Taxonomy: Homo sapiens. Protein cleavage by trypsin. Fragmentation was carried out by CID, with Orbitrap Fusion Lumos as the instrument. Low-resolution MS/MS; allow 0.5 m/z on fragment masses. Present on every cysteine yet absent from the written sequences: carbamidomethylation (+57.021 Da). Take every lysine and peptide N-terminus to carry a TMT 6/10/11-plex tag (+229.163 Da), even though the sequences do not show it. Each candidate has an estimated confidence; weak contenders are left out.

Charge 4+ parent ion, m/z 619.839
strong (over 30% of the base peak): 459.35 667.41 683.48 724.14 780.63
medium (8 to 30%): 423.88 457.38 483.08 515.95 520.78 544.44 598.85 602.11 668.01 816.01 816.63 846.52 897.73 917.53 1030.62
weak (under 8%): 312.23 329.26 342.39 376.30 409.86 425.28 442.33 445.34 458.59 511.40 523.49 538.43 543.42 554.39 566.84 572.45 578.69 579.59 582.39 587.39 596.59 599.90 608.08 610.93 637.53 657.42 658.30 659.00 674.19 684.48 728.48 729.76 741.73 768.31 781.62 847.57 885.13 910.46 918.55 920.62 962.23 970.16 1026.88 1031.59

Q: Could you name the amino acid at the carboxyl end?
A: R, that is, arginine.

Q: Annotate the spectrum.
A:
mz,ion
312.23,y2
423.88,b5++
425.28,y3
457.38,b2
483.08,y12+++
515.95,b7++
520.78,y13+++
523.49,y9++
538.43,y4
544.44,y14+++
554.39,b3
587.39,y10++
598.85,y15+++
637.53,y5
667.41,y11++
683.48,b4
684.48,b4 isotope
724.14,y12++
780.63,y13++
816.01,y14++
846.52,b5
847.57,b5 isotope
885.13,b13++
897.73,y15++
917.53,b6
918.55,b6 isotope
920.62,b14++
962.23,y16++
970.16,b15++
1030.62,b7
1031.59,b7 isotope

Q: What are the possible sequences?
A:
1. NLPEYALLCQEHAAVLLHR, 99%